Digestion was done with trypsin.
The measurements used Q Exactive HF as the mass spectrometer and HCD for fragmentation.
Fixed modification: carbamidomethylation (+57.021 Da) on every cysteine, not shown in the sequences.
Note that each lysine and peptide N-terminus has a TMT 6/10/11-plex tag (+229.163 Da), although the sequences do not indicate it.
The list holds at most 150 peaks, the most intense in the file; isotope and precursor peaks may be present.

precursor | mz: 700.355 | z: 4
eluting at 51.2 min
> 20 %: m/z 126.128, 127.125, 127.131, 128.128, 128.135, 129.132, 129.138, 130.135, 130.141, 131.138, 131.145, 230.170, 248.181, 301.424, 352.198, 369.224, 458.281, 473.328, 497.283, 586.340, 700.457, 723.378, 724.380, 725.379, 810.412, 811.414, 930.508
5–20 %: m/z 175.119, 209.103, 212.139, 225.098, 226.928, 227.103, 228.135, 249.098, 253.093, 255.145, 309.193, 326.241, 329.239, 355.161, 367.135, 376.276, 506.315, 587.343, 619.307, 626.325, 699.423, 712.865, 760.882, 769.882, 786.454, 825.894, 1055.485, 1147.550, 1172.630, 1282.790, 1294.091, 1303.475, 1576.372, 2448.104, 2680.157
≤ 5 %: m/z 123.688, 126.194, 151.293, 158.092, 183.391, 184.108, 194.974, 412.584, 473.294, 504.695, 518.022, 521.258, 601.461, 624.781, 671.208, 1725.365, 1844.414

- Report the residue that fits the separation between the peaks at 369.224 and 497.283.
  Gap: 128.059 | Match: glutamine (Q) | Residue mass: 128.059

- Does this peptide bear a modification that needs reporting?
  No.

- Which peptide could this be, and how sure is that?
  VEQLSSGLEHDNLEAHSPEQPPR
Estimated confidence: 0.99

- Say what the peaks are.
  y6 723.378
intact tag 230.170
b3 586.340
reporter ion 129.138
reporter ion 130.141
reporter ion 126.128
y3 369.224
y7 810.412
b2 458.281
reporter ion 130.135
y3-NH3 352.198
reporter ion 128.135
reporter ion 129.132
reporter ion 127.131
reporter ion 128.128
y6 isotope 724.380
reporter ion 127.125
reporter ion 131.138
y4 497.283
y6 2nd isotope 725.379
b7 930.508
reporter ion 131.145
y7 isotope 811.414
y1 175.119
internal HD 253.093
b1 329.239
y2-NH3 255.145
b9 1172.630
internal AH 209.103
internal HS 225.098
b3 isotope 587.343
internal NL 228.135
b12^2 769.882
b11^2 712.865
b12-H2O^2 760.882
internal PEQ 355.161
internal HDN 367.135
internal PE 227.103
y5 626.325
b5 786.454
y10 1147.550
y1-NH3 158.092

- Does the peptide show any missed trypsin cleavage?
  None present.

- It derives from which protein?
  Pyridoxal-dependent decarboxylase domain-containing protein 1 (Pdxdc1, Q99K01), residues 732 to 754.

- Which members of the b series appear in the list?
  b1, b2, b3, b5, b7, b9, b11 and b12.